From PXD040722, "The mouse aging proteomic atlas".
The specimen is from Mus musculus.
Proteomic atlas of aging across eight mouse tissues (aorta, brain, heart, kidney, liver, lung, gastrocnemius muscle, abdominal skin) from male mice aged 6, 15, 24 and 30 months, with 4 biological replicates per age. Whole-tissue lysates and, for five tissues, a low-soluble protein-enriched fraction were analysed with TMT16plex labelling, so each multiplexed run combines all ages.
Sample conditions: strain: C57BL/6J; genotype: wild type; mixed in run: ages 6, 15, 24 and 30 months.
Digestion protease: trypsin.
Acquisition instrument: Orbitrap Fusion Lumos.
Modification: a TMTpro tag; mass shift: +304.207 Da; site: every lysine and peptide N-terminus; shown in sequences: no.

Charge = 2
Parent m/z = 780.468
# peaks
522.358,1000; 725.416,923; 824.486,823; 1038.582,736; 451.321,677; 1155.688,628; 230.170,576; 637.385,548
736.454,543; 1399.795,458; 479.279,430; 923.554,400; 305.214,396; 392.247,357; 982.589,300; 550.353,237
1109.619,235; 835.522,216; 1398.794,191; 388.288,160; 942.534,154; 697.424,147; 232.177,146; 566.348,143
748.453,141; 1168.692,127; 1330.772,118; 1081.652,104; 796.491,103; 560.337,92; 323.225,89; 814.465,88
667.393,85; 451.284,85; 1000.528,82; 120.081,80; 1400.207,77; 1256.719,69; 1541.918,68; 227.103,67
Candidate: SSVFVVDAK
Confidence: 99%
Formula: C59[13C]14H120N12[15N]4O20; Explained intensity: 72%; Bond coverage: 8 of 8; Observed mass: 1558.921 Da; Order not shown by the fragments: none
Peaks accounted for:
120.081  F immonium
305.214  intact tag
392.247  b1
451.284  a2
451.321  y1
479.279  b2
522.358  y2
550.353  a3
560.337  b3-H2O
637.385  y3
697.424  a4
725.416  b4
736.454  y4
796.491  a5
824.486  b5
835.522  y5
923.554  b6
982.589  y6
1038.582  b7
1081.652  y7
1109.619  b8
1168.692  y8